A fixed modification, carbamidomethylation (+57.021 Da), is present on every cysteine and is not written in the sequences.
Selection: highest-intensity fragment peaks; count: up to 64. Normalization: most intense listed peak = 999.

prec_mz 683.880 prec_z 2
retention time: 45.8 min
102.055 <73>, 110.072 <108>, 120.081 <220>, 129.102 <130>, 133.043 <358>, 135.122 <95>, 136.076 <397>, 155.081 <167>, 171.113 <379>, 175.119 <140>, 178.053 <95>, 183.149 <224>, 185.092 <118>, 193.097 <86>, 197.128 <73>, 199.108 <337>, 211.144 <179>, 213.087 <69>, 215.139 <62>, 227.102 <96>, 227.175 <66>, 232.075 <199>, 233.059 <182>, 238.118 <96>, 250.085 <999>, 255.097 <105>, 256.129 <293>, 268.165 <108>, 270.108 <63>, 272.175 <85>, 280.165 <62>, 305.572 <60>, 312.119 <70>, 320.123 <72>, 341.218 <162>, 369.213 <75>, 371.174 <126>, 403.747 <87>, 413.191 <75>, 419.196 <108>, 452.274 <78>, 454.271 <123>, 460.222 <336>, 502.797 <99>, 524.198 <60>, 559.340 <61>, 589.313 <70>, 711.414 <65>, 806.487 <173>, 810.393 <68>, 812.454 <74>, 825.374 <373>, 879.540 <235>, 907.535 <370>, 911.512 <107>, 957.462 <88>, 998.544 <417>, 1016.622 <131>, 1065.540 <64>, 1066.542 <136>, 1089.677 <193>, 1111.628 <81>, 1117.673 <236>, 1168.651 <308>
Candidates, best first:
* TPGLSVRPVPLCA | 99%
Mods: only the fixed ones | Formula: C60H103N17O17S | Bonds covered: 8 of 12 | Termini: one end was not made by the enzyme | Order not shown by the fragments: T1-P2, V6-R7, P8-V9, C12-A13
Interpreted peaks:
250.085 → y_2
460.222 → y_4
911.512 → y_8
998.544 → y_9
1111.628 → y_10
1168.651 → y_11
199.108 → b_2
256.129 → b_3
369.213 → b_4
711.414 → b_7
907.535 → b_9
454.271 → b_9++
502.797 → b_10++
1117.673 → b_11
559.340 → b_11++
232.075 → y_2-H2O
238.118 → b_3-H2O
171.113 → a_2
341.218 → a_4
879.540 → a_9
1089.677 → a_11
155.081 → PG internal
183.149 → PL-CO internal
197.128 → PV internal
211.144 → PL internal
268.165 → PGL internal
371.174 → PLC internal
133.043 → imm. C(cam)

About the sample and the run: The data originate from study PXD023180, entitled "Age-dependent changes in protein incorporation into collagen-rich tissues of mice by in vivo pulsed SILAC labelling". The sample was prepared from Mus musculus. Sample details: treatment: pulsed SILAC heavy lysine diet. The proteins had been digested by trypsin. Spectra were acquired by HCD fragmentation.